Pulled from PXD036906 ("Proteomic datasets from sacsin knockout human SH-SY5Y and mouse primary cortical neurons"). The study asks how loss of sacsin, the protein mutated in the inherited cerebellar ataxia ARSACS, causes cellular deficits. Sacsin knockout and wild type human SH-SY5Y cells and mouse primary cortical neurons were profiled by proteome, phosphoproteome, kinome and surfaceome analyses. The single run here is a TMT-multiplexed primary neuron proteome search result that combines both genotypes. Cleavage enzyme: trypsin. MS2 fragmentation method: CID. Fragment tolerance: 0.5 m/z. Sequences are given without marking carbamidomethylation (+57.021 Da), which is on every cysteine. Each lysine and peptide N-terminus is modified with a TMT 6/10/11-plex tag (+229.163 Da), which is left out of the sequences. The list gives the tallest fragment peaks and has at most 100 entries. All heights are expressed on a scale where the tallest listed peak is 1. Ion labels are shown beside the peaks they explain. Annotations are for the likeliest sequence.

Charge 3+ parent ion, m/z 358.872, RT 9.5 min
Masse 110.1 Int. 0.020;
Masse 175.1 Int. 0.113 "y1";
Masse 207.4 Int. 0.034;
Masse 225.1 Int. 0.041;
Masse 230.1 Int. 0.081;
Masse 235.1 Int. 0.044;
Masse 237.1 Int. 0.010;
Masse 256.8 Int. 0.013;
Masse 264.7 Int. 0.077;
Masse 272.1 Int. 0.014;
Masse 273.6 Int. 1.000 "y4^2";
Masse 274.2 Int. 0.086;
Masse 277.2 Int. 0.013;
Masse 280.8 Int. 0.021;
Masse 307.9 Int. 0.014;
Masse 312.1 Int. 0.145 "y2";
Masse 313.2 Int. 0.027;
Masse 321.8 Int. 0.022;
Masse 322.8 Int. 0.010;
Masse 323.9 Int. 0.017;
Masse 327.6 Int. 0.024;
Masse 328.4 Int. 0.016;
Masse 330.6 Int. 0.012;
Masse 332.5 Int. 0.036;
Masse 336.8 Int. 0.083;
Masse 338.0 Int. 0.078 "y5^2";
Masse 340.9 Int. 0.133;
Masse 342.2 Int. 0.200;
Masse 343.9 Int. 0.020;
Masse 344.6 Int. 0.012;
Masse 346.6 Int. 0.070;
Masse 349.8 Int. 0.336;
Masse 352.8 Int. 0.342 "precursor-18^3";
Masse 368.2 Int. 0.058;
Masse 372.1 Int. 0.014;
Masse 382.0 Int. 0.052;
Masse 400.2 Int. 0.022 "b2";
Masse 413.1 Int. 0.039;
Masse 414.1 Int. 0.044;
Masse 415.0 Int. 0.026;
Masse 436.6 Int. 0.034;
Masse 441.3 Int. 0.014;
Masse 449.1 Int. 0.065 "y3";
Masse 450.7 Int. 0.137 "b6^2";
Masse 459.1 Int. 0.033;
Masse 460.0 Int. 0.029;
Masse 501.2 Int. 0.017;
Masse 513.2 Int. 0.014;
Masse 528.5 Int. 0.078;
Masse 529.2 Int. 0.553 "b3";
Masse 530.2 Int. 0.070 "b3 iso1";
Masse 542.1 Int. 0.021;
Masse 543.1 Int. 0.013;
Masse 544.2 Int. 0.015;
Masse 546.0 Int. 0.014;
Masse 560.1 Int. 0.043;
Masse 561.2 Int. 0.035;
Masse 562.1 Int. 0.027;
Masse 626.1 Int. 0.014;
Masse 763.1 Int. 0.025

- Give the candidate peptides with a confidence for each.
  1. LGEPHHR (prob. 99%)